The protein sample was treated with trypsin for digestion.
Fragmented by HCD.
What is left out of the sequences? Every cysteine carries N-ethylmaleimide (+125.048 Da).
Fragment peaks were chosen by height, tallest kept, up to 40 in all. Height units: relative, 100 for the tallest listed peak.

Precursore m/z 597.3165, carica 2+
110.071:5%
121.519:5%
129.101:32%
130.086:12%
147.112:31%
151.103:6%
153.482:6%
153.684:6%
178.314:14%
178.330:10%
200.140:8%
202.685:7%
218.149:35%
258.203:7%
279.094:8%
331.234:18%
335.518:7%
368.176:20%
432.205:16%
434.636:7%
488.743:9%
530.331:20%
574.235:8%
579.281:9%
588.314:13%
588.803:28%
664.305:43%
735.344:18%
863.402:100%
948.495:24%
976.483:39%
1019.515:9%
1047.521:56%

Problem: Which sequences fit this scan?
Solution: RTGFSDAQIAK
Conf.: very high, 99%

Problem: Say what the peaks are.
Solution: 147.112 (y1+), 218.149 (y2+), 331.234 (y3+), 530.331 (y5+), 664.305 (b6+), 735.344 (b7+), 368.176 (b7++), 863.402 (b8+), 432.205 (b8++), 976.483 (b9+), 488.743 (b9++), 1047.521 (b10+), 129.101 (y1-H2O+), 130.086 (y1-NH3+), 200.140 (y2-H2O+), 1019.515 (y10-H2O+), 948.495 (a9+), 588.314 (prec-H2O++), 588.803 (prec-NH3++)